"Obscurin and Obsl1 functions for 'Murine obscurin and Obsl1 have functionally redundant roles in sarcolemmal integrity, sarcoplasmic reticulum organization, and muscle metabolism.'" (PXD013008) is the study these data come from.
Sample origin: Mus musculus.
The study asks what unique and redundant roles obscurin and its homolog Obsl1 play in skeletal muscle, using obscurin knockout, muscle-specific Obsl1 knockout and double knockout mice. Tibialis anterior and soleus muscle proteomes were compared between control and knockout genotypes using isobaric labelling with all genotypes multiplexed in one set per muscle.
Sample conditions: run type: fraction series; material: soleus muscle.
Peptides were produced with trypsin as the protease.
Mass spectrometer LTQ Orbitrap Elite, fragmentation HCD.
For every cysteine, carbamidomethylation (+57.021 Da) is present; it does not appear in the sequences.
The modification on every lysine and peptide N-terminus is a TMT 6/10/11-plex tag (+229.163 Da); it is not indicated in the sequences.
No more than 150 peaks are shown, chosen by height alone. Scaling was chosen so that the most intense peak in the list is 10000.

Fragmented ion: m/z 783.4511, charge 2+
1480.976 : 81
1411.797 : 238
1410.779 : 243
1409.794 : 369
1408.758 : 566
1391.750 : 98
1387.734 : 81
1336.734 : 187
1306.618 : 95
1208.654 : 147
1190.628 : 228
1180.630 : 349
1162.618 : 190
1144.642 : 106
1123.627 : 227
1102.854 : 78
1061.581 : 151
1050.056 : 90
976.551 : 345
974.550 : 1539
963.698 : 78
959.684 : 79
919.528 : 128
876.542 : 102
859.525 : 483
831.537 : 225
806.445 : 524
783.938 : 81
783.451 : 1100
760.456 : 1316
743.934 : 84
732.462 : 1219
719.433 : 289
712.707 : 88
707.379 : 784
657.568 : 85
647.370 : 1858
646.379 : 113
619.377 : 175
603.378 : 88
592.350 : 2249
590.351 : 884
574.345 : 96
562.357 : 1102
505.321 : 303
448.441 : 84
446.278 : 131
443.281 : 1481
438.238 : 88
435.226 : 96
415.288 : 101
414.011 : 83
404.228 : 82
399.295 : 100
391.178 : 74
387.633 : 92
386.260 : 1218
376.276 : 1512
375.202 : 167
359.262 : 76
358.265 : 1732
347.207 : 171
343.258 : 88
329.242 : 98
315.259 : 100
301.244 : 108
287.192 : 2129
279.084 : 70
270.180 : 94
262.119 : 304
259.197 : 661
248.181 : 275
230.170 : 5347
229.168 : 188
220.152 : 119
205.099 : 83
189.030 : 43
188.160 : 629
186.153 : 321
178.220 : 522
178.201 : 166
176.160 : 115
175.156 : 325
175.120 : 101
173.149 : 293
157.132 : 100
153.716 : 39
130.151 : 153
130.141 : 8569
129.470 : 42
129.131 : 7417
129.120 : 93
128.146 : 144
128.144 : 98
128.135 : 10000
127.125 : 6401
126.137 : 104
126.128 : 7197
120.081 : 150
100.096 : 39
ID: GVGFGLVDSEK, 0.99
Modified residues: only the fixed ones | Taxon: Mus musculus | Measured neutral mass: 1564.888 Da | Residues whose order the peaks leave open: none
Annotation:
m/z 376.276: y1
m/z 505.321: y2
m/z 592.350: y3
m/z 707.379: y4
m/z 806.445: y5
m/z 919.528: y6
m/z 976.551: y7
m/z 1123.627: y8
m/z 1180.630: y9
m/z 287.192: b1
m/z 386.260: b2
m/z 443.281: b3
m/z 590.351: b4
m/z 647.370: b5
m/z 760.456: b6
m/z 859.525: b7
m/z 974.550: b8
m/z 1061.581: b9
m/z 1190.628: b10
m/z 574.345: y3-H2O
m/z 259.197: a1
m/z 358.265: a2
m/z 415.288: a3
m/z 562.357: a4
m/z 619.377: a5
m/z 732.462: a6
m/z 783.451: parent++
m/z 205.099: internal-GF
m/z 262.119: internal-GFG
m/z 270.180: internal-GLV
m/z 375.202: internal-GFGL
m/z 120.081: imm. F
m/z 230.170: whole tag
m/z 126.128: tag reporter
m/z 127.125: tag reporter
m/z 128.135: tag reporter
m/z 129.131: tag reporter
m/z 130.141: tag reporter